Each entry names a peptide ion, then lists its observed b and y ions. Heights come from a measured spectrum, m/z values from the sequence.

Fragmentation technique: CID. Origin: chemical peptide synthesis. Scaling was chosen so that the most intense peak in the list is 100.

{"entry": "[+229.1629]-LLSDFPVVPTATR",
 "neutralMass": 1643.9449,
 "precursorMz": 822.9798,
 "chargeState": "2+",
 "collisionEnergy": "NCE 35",
 "MZ": [343.254, 456.338, 543.370, 545.304, 644.373, 658.397, 743.441, 805.466, 840.494, 902.518, 987.562, 1001.587, 1100.655, 1102.589, 1189.621, 1302.705, 1470.841],
 "rel": [15, 13, 7, 23, 4, 100, 2, 24, 28, 2, 91, 11, 27, 9, 21, 21, 2],
 "annotation": ["b1", "b2", "b3", "y5", "y6", "b4", "y7", "b5", "y8", "b6", "y9", "b7", "b8", "y10", "y11", "y12", "b12"]}

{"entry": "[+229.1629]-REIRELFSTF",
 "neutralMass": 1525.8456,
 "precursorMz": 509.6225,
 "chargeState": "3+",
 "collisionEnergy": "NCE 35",
 "MZ": [166.086, 193.639, 258.161, 267.134, 386.271, 392.753, 457.274, 513.817, 515.314, 587.351, 614.318, 630.867, 681.391, 1012.546],
 "rel": [55, 6, 10, 29, 3, 29, 48, 10, 6, 42, 6, 94, 100, 3],
 "annotation": ["y1", "b1²⁺", "b2²⁺", "y2", "b1", "b4²⁺", "b5²⁺", "b6²⁺", "b2", "b7²⁺", "y5", "b8²⁺", "b9²⁺", "y8"]}

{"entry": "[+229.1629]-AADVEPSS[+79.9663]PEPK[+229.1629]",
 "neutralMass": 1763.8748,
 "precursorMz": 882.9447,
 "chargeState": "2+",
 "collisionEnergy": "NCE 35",
 "MZ": [301.207, 372.244, 376.276, 473.328, 487.271, 525.757, 586.340, 602.371, 697.326, 699.424, 715.382, 812.435, 866.422, 899.467, 953.454, 1050.507, 1066.466, 1163.518, 1179.550, 1278.618, 1292.561, 1389.614, 1393.645],
 "rel": [3, 3, 23, 70, 33, 1, 11, 2, 2, 100, 58, 6, 6, 3, 4, 17, 2, 3, 1, 12, 25, 7, 1],
 "annotation": ["b1", "b2", "y1", "y2", "b3", "y7²⁺", "b4", "y3", "y10²⁺", "y4", "b5", "b6", "y5", "b7", "y6", "y7", "b8", "b9", "y8", "y9", "b10", "b11", "y10"]}

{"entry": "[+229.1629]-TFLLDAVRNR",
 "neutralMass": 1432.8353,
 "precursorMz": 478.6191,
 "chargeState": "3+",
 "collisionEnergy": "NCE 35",
 "MZ": [175.119, 272.669, 289.162, 308.188, 331.218, 365.701, 422.243, 445.263, 544.331, 552.320, 573.348, 591.370, 615.369, 630.369, 704.454, 730.395, 819.481, 890.518],
 "rel": [4, 3, 3, 100, 4, 3, 2, 2, 1, 4, 5, 20, 2, 14, 5, 1, 38, 2],
 "annotation": ["y1", "y4²⁺", "y2", "y5²⁺", "b1", "y6²⁺", "y7²⁺", "y3", "y4", "y9²⁺", "b8²⁺", "b3", "y5", "b9²⁺", "b4", "y6", "b5", "b6"]}

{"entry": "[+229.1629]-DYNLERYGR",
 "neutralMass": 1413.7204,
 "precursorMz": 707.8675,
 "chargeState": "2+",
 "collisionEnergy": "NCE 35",
 "MZ": [345.197, 395.204, 508.260, 510.769, 535.773, 551.305, 592.301, 620.812, 622.303, 680.347, 735.387, 793.432, 864.430, 907.474, 1020.531, 1070.538, 1240.616],
 "rel": [18, 8, 4, 3, 100, 13, 2, 15, 7, 3, 4, 2, 17, 3, 2, 19, 5],
 "annotation": ["b1", "y3", "b2", "b6²⁺", "y8²⁺", "y4", "b7²⁺", "b8²⁺", "b3", "y5", "b4", "y6", "b5", "y7", "b6", "y8", "b8"]}

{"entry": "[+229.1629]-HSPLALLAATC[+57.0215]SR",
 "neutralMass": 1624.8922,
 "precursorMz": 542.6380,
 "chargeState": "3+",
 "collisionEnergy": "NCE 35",
 "MZ": [175.119, 262.151, 297.637, 333.155, 368.221, 389.697, 422.182, 424.763, 446.239, 454.261, 481.305, 481.758, 516.824, 523.229, 552.342, 586.826, 594.266, 602.866, 630.342, 664.398, 665.304, 682.882, 726.398, 735.435, 778.388, 848.519],
 "rel": [1, 4, 1, 3, 15, 2, 17, 64, 3, 1, 60, 31, 100, 23, 14, 1, 38, 17, 1, 2, 30, 7, 4, 8, 6, 4],
 "annotation": ["y1", "y2", "y5²⁺", "y6²⁺", "b5²⁺", "y7²⁺", "y3", "b6²⁺", "y8²⁺", "b2", "b7²⁺", "y9²⁺", "b8²⁺", "y4", "b9²⁺", "y11²⁺", "y5", "b10²⁺", "y12²⁺", "b4", "y6", "b11²⁺", "b12²⁺", "b5", "y7", "b6"]}

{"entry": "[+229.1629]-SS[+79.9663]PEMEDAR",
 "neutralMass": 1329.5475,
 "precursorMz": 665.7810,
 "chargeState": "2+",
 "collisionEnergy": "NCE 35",
 "MZ": [246.156, 317.202, 361.183, 484.201, 490.226, 581.253, 621.266, 710.296, 841.336, 847.361, 970.379, 1085.406, 1156.443],
 "rel": [44, 3, 5, 19, 4, 1, 20, 7, 5, 100, 10, 50, 3],
 "annotation": ["y2", "b1", "y3", "b2", "y4", "b3", "y5", "b4", "b5", "y7", "b6", "b7", "b8"]}

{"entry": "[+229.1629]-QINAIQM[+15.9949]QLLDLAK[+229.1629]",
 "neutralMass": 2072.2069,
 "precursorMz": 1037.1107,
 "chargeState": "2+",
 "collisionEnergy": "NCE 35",
 "MZ": [358.229, 376.276, 447.313, 471.313, 560.397, 585.356, 652.876, 656.393, 675.424, 709.418, 769.477, 788.508, 801.958, 858.500, 897.536, 901.592, 1029.651, 1044.571, 1172.630, 1176.686, 1285.714, 1304.745, 1398.798, 1417.829, 1488.866, 1513.825, 1602.909, 1626.909, 1697.946, 1715.993],
 "rel": [20, 62, 20, 26, 100, 33, 1, 42, 44, 2, 73, 28, 4, 6, 46, 37, 2, 4, 9, 12, 13, 25, 22, 16, 10, 52, 15, 12, 23, 13],
 "annotation": ["b1", "y1", "y2", "b2", "y3", "b3", "y9²⁺", "b4", "y4", "y10²⁺", "b5", "y5", "y12²⁺", "y13²⁺", "b6", "y6", "y7", "b7", "b8", "y8", "b9", "y9", "b10", "y10", "y11", "b11", "y12", "b12", "b13", "y13"]}

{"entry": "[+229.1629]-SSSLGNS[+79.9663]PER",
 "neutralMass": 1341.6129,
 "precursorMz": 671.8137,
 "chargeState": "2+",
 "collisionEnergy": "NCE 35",
 "MZ": [304.162, 317.202, 370.142, 401.214, 404.234, 426.684, 470.200, 491.266, 513.716, 568.213, 604.350, 661.372, 682.256, 739.277, 775.415, 852.361, 939.393, 942.413, 1026.425, 1039.466, 1168.508],
 "rel": [5, 10, 3, 100, 5, 4, 9, 17, 4, 8, 25, 9, 3, 8, 12, 5, 6, 5, 5, 1, 20],
 "annotation": ["y2", "b1", "y6²⁺", "y3", "b2", "y7²⁺", "y8²⁺", "b3", "y9²⁺", "y4", "b4", "b5", "y5", "y6", "b6", "y7", "y8", "b7", "y9", "b8", "b9"]}

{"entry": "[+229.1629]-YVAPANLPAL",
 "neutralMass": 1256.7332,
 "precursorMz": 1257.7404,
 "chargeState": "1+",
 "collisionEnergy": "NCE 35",
 "MZ": [393.234, 492.302, 563.339, 660.392, 695.409, 731.429, 766.446, 845.472, 865.514, 958.556, 1055.609, 1126.646],
 "rel": [3, 9, 20, 1, 9, 5, 5, 32, 2, 100, 2, 23],
 "annotation": ["b1", "b2", "b3", "b4", "y7", "b5", "y8", "b6", "y9", "b7", "b8", "b9"]}

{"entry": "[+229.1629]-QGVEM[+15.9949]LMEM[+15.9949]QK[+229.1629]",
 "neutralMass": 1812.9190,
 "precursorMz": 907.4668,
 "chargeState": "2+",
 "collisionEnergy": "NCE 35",
 "MZ": [376.276, 514.319, 643.361, 651.370, 1163.564],
 "rel": [100, 25, 50, 50, 25],
 "annotation": ["y1", "b3", "b4", "y3", "b8"]}

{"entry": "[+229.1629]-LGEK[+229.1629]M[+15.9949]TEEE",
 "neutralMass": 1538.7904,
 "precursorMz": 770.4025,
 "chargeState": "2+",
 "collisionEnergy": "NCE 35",
 "MZ": [343.254, 400.276, 443.792, 506.247, 507.193, 517.309, 529.318, 567.833, 570.768, 599.279, 632.355, 696.876, 886.576, 1011.487, 1033.612, 1134.659, 1140.529, 1197.551],
 "rel": [15, 6, 19, 2, 2, 8, 34, 9, 2, 6, 66, 100, 7, 22, 3, 2, 3, 21],
 "annotation": ["b1", "b2", "b4²⁺", "y6²⁺", "y4", "b5²⁺", "b3", "b6²⁺", "y7²⁺", "y8²⁺", "b7²⁺", "b8²⁺", "b4", "y6", "b5", "b6", "y7", "y8"]}